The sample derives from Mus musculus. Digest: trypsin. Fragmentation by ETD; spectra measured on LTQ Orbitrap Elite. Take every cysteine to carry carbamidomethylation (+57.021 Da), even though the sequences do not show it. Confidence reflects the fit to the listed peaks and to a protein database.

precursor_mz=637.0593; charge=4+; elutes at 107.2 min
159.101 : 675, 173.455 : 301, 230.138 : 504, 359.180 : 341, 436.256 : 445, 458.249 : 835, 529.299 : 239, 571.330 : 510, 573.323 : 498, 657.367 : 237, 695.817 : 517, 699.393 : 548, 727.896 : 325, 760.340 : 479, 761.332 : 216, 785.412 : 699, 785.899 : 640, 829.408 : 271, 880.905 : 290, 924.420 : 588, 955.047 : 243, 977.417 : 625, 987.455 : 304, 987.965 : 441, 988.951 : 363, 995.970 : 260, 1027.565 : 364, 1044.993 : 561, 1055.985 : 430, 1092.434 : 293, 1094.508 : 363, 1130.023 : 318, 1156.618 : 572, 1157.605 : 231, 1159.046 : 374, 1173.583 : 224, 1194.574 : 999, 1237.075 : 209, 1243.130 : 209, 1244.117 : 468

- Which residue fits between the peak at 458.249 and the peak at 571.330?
  The match is leucine or isoleucine (L/I): gap 113.081, residue mass 113.084.

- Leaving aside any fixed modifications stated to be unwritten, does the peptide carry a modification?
  Modifications to report: none.

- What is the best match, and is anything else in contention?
  VATFHDCEDAARELQSQIVEAR
Confidence: confident
Other candidates: none

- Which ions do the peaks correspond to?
  1194.57 c21²⁺ | 458.25 z4 | 785.41 z14²⁺ | 159.10 z1 | 977.42 c8 | 924.42 c16²⁺ | 1156.62 z10 | 1044.99 c18²⁺ | 699.39 z6 | 695.82 c12²⁺ | 571.33 z5 | 230.14 z2 | 760.34 c13²⁺ | 436.26 c4 | 987.97 z17²⁺ M+1 | 1055.99 z18²⁺ | 1159.05 c20²⁺ | 1027.57 z9 | 359.18 z3 | 727.90 z13²⁺ | 987.46 z17²⁺ | 1092.43 c9 | 880.91 c15²⁺

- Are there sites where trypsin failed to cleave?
  Uncut after R12; total 1.

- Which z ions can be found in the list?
  z1, z2, z3, z4, z5, z6, z9, z10, z13, z14, z17 and z18.